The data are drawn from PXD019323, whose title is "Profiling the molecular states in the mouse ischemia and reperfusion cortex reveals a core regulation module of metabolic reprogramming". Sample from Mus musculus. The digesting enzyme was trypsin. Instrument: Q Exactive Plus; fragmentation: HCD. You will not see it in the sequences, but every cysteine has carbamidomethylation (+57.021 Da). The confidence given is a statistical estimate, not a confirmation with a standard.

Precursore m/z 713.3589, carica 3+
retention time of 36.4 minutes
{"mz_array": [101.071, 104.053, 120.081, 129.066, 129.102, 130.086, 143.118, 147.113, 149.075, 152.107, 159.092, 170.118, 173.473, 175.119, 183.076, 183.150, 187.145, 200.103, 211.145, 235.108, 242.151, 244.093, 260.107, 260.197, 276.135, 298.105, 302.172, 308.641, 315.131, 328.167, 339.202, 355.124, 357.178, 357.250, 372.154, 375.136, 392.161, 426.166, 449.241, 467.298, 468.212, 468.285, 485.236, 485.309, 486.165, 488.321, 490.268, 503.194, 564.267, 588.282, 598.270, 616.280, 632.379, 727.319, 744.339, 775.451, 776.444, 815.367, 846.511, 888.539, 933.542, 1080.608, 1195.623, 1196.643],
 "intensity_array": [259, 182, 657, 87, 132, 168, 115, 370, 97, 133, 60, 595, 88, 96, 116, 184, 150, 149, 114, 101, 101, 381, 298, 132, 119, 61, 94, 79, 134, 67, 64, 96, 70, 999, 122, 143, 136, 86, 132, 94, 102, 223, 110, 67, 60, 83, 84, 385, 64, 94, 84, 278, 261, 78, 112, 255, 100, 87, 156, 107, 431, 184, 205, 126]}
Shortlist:
* MQDQLQAQDFSK(+86.04)FQPLK	0.90
Chemical formula: C95H148N24O30S
Error: +1.6 ppm
Protein match: EH domain-containing protein 3 (Ehd3, Q9QXY6)
Position in protein: 359-375
Species: Mus musculus
Neutral mass: 2137.055 Da
Residues whose order the peaks leave open: M1-Q2, Q8-D9
Peak labels: 101.071 immonium Q, 104.053 immonium M, 120.081 immonium F, 129.102 y1-H2O, 130.086 y1-NH3, 147.113 y1, 183.150 internal-PL-CO, 200.103 internal-QA, 211.145 internal-PL, 235.108 internal-FS, 242.151 internal-QL, 244.093 internal-QD, 260.107 b2, 260.197 y2, 276.135 internal-FQ, 302.172 internal-SK(+86.04), 315.131 internal-AQD, 339.202 internal-QPL, 357.178 internal-DQL, 357.250 y3, 372.154 internal-QDQ, 375.136 b3, 449.241 internal-FSK(+86.04), 467.298 y4-H2O, 468.285 y4-NH3, 485.236 internal-QDQL, 485.309 y4, 486.165 b4-NH3, 490.268 internal-K(+86.04)FQ, 503.194 b4, 564.267 internal-DFSK(+86.04), 588.282 a5, 598.270 b5-H2O, 616.280 b5, 632.379 y5, 727.319 b6-NH3, 744.339 b6, 815.367 b7, 846.511 y6, 933.542 y7, 1080.608 y8